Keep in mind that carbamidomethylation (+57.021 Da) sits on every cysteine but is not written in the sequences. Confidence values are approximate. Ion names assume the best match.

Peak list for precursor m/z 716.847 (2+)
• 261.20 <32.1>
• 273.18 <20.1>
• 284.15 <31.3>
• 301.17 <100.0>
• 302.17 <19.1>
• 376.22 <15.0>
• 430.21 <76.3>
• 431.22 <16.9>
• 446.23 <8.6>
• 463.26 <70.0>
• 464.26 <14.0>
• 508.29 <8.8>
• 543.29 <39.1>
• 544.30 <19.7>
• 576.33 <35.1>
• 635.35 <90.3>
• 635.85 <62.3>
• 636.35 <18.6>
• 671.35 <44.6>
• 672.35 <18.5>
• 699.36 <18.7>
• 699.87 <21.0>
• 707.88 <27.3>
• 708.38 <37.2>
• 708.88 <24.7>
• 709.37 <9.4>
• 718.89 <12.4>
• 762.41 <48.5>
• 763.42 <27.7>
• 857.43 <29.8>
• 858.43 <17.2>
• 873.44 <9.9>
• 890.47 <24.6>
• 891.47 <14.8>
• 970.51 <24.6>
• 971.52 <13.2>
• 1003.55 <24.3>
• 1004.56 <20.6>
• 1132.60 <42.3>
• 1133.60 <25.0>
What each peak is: 261.20: y2+ +NK; 376.22: y3+ +D; 463.26: y4+ +S; 576.33: y5+ +I; 762.41: y6+ +W; 890.47: y7+ +Q; 1003.55: y8+ +L; 1132.60: y9+ +E; 635.35: y10++ +H; 301.17: b2+ +YH; 430.21: b3+ +E; 543.29: b4+ +L; 671.35: b5+ +Q; 857.43: b6+ +W; 970.51: b7+ +I; 873.44: y7-NH3+; 273.18: a2+; 707.88: p-H2O++; 431.22: b3+ isotope; 464.26: y4+ isotope; 672.35: b5+ isotope; 763.42: y6+ isotope; 858.43: b6+ isotope; 891.47: y7+ isotope; 971.52: b7+ isotope; 1133.60: y9+ isotope
Peptide: YHELQWISDNK
Confidence: near certain, 99%
Molecular formula: C65H93N17O20; Explained intensity: 74%; Backbone bonds with an ion: 9 of 10; Protein match: Dipeptidyl aminopeptidase B (DAP2, P18962); Residues: 86-96; Protein's organism: Saccharomyces cerevisiae; Neutral mass: 1431.679 Da; Order not fixed by the main ion series: N10-K11

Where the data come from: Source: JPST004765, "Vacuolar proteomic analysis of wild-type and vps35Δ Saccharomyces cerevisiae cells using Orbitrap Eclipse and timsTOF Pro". Origin (species): Saccharomyces cerevisiae. Experimental condition: strain: BY4741; material: isolated vacuoles; genotype: vps35 deletion; time: stationary phase. Peptides were generated by digestion with trypsin. Fragment m/z values are accurate only to about 0.5.